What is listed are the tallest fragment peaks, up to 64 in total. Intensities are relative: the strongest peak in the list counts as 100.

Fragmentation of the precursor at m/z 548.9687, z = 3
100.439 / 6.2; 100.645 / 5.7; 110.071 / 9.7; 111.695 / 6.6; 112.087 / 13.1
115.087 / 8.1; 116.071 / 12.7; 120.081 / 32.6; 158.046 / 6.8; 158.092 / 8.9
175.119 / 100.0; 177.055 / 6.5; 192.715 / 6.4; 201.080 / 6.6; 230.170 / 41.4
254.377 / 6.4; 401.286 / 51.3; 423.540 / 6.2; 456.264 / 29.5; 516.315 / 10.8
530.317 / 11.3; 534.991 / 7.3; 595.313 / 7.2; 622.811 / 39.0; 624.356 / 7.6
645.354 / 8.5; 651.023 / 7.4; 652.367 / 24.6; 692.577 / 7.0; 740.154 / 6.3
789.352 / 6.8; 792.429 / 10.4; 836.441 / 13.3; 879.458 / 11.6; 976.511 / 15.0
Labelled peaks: 175.119 -> y1 +R, 401.286 -> y3 +LL, 516.315 -> y4 +D, 645.354 -> y5 +E, 792.429 -> y6 +F, 879.458 -> y7 +S, 976.511 -> y8 +P, 595.313 -> y10(2+) +GR, 456.264 -> b2 +(+229.16)-PE, 622.811 -> b9(2+), 158.092 -> y1-NH3, 652.367 -> b4-NH3, 836.441 -> b6-NH3, 112.087 -> immonium R-NH3, 120.081 -> immonium F, 230.170 -> cleaved tag
Top hit: (+229.16)-PEGRPSFEDLLR
Reliability: 0.99
Other contenders: -
Calculated monoisotopic mass: 1643.8834 Da | Precursor error: +0.5 ppm | Explained intensity: 75% | From protein: Tyrosine-protein kinase Tec (TEC, P42680) | Protein's organism: Homo sapiens | Precursor neutral mass: 1643.884 Da

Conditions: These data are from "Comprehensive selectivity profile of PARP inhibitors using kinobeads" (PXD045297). Derived from Homo sapiens. Sample conditions: material: lysate mix of HEK293, K-562, HepG2 cells and placenta; method: kinobeads pull-down, TMT labelled. The protein sample was treated with trypsin for digestion.